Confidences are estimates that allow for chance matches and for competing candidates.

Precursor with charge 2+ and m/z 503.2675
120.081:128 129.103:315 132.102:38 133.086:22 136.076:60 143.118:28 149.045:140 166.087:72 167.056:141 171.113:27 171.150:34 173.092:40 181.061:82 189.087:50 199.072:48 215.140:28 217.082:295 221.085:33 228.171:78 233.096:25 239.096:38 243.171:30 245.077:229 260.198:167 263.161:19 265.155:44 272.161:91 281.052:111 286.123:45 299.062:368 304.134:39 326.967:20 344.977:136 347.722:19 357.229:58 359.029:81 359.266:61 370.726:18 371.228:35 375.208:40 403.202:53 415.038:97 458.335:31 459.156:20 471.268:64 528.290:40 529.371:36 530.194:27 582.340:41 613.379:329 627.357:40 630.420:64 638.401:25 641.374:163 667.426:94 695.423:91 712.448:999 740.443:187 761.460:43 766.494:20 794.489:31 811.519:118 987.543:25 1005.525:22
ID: DEMTAVVKI (99%)
PTMs: none
Chemical formula: C43H76N10O15S
Calculated monoisotopic mass: 1004.5212 Da
Error: -0.8 ppm
Bond coverage: 7 of 8
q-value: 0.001
Protein match: Transcription factor Sp1 (SP1, P08047)
Observed mass: 1004.520 Da
Residues the ladder does not order: D1-E2
Fragment assignments:
217.082 a2
245.077 b2
260.198 y2
630.420 y6
359.266 y3
761.460 y7
132.102 y1
529.371 y5
458.335 y4
243.171 y2-NH3
530.194 b5-H2O
1005.525 p
459.156 b4-H2O

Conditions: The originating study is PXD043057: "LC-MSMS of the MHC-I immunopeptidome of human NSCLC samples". Origin (species): Homo sapiens. Recorded for this sample: material: lung tumor tissue; clinical group: non-small cell lung carcinoma; extract: MHC class I immunoprecipitation (W6/32), eluted peptides. The peptides were not produced by a protease digestion step. Acquisition instrument: orbitrap.